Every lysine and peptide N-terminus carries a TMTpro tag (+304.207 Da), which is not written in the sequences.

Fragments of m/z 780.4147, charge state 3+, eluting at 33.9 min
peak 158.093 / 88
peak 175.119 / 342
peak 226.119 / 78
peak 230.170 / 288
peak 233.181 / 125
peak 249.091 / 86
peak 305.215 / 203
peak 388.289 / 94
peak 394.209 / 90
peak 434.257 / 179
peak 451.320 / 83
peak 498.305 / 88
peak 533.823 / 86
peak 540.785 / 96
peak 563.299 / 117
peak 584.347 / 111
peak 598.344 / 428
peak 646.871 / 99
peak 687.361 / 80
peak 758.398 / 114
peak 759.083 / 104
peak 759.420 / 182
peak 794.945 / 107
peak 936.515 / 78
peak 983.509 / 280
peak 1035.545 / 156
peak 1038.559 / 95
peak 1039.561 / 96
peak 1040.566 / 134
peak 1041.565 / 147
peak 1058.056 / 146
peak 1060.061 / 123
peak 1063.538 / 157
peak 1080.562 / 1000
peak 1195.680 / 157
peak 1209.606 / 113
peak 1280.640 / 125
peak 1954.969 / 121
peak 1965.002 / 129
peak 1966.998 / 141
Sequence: EEKAEPPQAM[+15.9949]NALMR (leaning); or EEKAEPPQAMNALM[+15.9949]R (doubtful)
The doubt is over which residue is modified.
From protein: Interleukin enhancer-binding factor 3 (ILF3, Q12906) | Protein positions: 394-408 | Protein's organism: Homo sapiens | Neutral mass: 2338.222 Da
Assignments for the leading candidate:
| m/z | ion |
|---|---|
| 158.093 | y1-17 |
| 175.119 | y1 |
| 305.215 | whole tag |
| 394.209 | int(PPQA) |
| 434.257 | b1 |
| 498.305 | b3(2+) |
| 533.823 | b4(2+) |
| 563.299 | b2 |
| 598.344 | b5(2+) |
| 646.871 | b6(2+) |
| 687.361 | y6-64 |
| 758.398 | y7-64 |
| 759.083 | precursor-64(3+) |
| 759.420 | b8(2+) |
| 794.945 | b9(2+) |
| 983.509 | y9-64 |
| 1080.562 | y10-64 |
| 1195.680 | b5 |
| 1209.606 | y11-64 |
| 1280.640 | y12-64 |

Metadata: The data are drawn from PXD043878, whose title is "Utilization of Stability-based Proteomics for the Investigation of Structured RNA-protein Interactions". The sample under study is from Homo sapiens. Conditions of this sample: strain: LNCaP; material: nuclear lysate. enzyme=trypsin. Instrument: Orbitrap Exploris 480, HCD.